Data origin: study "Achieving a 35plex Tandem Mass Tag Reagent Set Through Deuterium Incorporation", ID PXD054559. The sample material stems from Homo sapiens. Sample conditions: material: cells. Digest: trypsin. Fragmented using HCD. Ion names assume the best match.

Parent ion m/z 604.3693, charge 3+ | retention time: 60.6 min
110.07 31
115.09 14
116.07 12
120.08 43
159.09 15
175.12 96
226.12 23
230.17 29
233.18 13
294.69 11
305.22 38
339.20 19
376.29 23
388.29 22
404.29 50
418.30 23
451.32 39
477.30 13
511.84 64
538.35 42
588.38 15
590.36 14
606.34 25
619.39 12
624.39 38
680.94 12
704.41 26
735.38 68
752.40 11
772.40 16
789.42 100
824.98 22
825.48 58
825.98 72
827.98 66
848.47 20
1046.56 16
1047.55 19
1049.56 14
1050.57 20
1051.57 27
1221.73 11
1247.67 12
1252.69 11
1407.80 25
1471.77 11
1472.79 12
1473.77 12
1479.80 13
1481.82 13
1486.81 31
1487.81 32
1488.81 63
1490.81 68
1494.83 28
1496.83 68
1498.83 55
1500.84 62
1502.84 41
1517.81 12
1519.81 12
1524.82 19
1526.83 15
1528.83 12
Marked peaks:
175.12 y1
226.12 y3(2+)
789.42 y6
1221.73 y7
1407.80 y8
704.41 y8(2+)
404.29 b1
590.36 b2
511.84 b3(2+)
624.39 b5(2+)
680.94 b6(2+)
772.40 y6-NH3
376.29 a1
339.20 PQL internal
120.08 F immonium
159.09 W immonium
305.22 cleaved tag
Candidates:
- [TMTpro]-VWK[TMTpro]PQLFER: fairly confident
Modified residues: a TMTpro tag on the N-terminus and a TMTpro tag on K3
Elemental formula: C74[13C]14H137N17[15N]4O19
Monoisotopic mass: 1810.0751 Da
Matched intensity: 32%
Cleavages seen: 6 of 8
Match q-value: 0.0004
Protein's organism: Homo sapiens
Order not fixed by the main ion series: P4-Q5, F7-E8